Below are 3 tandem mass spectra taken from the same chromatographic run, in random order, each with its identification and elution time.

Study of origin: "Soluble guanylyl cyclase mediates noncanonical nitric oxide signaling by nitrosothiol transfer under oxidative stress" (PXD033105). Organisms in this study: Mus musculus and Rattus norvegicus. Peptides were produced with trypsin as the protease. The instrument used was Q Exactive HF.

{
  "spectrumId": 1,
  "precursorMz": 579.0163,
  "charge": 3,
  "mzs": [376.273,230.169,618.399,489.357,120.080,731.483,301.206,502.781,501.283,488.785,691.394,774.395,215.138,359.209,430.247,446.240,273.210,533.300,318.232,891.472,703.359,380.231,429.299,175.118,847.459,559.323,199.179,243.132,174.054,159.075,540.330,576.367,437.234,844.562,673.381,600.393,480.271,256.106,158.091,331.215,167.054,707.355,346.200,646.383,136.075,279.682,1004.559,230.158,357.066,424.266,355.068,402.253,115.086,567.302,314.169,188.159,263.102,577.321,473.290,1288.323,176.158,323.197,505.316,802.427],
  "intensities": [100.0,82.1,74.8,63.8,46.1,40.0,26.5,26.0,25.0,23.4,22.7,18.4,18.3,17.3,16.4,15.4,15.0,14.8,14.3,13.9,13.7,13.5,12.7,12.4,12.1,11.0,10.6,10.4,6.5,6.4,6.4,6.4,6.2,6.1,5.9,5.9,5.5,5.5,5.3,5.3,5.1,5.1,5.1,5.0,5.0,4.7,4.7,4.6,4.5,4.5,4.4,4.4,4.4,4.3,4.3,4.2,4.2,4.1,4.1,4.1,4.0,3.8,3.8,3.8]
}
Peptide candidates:
#1 AK(tmt)FDAELLEIK(tmt) (99%)
What each peak is: 120.080 is immonium F, 215.138 is EL-CO internal, 230.169 is whole tag, 243.132 is EL internal, 263.102 is FD internal, 279.682 is b3-H2O²⁺, 314.169 is AEL internal, 346.200 is b4²⁺, 376.273 is y1, 429.299 is b2, 437.234 is b6-H2O²⁺, 446.240 is b6²⁺, 489.357 is y2, 502.781 is b7²⁺, 559.323 is b8²⁺, 576.367 is b3, 600.393 is y3-H2O, 618.399 is y3, 673.381 is b4-H2O, 691.394 is b4, 731.483 is y4, 844.562 is y5, 891.472 is b6, 1004.559 is b7
RT: 159.6 min

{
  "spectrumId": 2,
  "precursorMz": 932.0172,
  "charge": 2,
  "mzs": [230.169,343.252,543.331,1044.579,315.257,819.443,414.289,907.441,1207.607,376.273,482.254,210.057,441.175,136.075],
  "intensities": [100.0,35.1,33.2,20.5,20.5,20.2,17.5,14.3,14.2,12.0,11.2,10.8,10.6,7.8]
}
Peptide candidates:
#1 (tmt)-IAELM(diox)PGASGAEVK(tmt) (90%)
What each peak is: 230.169 is whole tag, 315.257 is a1, 343.252 is b1, 376.273 is y1, 414.289 is b2, 543.331 is b3, 819.443 is b5, 1044.579 is y9, 1207.607 is y10
RT: 143.5 min

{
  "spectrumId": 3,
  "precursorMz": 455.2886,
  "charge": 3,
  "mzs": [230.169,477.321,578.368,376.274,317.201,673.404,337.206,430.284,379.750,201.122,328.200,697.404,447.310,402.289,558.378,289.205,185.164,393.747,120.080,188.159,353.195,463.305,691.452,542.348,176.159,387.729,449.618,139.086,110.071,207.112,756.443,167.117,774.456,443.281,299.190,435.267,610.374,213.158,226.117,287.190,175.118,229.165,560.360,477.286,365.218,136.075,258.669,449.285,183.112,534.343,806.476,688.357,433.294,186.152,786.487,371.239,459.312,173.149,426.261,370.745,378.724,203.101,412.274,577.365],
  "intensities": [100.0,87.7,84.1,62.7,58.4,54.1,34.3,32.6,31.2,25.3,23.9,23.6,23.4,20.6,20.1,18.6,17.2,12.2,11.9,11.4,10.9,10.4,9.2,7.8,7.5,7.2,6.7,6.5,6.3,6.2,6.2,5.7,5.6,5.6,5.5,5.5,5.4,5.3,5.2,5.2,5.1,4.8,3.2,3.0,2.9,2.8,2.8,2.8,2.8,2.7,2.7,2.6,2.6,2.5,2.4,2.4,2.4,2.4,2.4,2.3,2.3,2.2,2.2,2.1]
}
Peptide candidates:
#1 SLK(tmt)DITTK(tmt) (99%)
What each peak is: 183.112 is b2-H2O, 201.122 is b2, 203.101 is TT internal, 230.169 is whole tag, 328.200 is b4-H2O²⁺, 337.206 is b4²⁺, 376.274 is y1, 393.747 is b5²⁺, 435.267 is b6-H2O²⁺, 449.285 is precursor-H2O³⁺, 459.312 is y2-H2O, 477.321 is y2, 558.378 is b3, 560.360 is y3-H2O, 578.368 is y3, 673.404 is b4, 691.452 is y4, 786.487 is b5, 806.476 is y5
RT: 95.5 min